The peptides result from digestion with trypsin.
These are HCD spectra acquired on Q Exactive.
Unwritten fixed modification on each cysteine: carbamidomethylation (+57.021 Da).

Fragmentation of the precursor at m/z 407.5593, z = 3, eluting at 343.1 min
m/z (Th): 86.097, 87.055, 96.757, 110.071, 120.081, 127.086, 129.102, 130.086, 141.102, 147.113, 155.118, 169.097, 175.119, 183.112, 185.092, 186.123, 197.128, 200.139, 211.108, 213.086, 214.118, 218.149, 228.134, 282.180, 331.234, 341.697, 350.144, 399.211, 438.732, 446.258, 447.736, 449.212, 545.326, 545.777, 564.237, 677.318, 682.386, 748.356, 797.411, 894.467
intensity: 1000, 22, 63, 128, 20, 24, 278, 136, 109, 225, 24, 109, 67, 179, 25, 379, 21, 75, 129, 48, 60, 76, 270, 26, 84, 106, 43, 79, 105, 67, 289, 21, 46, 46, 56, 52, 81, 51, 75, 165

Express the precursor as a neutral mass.
1219.656 Da, obtained as 3 × (m/z − 1.00728).

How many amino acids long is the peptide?
Residue count: 11.

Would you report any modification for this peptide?
No modifications to list.

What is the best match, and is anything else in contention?
1. LNVPDHVDLAK 99%

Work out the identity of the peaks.
86.097 (immonium L/I), 186.123 (internal NV-CO), 447.736 (y8 2+), 129.102 (y1-H2O), 228.134 (b2), 147.113 (y1), 894.467 (y8), 130.086 (y1-NH3), 211.108 (b2-NH3), 110.071 (immonium H), 341.697 (y6 2+), 438.732 (y8-H2O 2+), 331.234 (y3), 682.386 (y6), 399.211 (y7 2+), 218.149 (y2), 797.411 (y7), 200.139 (a2), 446.258 (y4), 214.118 (internal NV), 564.237 (internal PDHVD), 213.086 (internal PD), 545.777 (y10-NH3 2+), 545.326 (y5), 350.144 (internal PDH), 185.092 (internal PD-CO), 87.055 (immonium N), 197.128 (internal VP), 449.212 (internal VPDH)

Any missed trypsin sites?
None.

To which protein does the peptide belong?
40S ribosomal protein S19 (TRIADDRAFT_38108, B3S4T5, Trichoplax adhaerens), residues 30 to 40.

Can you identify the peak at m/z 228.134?
At m/z 228.134: b2, corresponding to the first 2 residues (LN), charge 1+.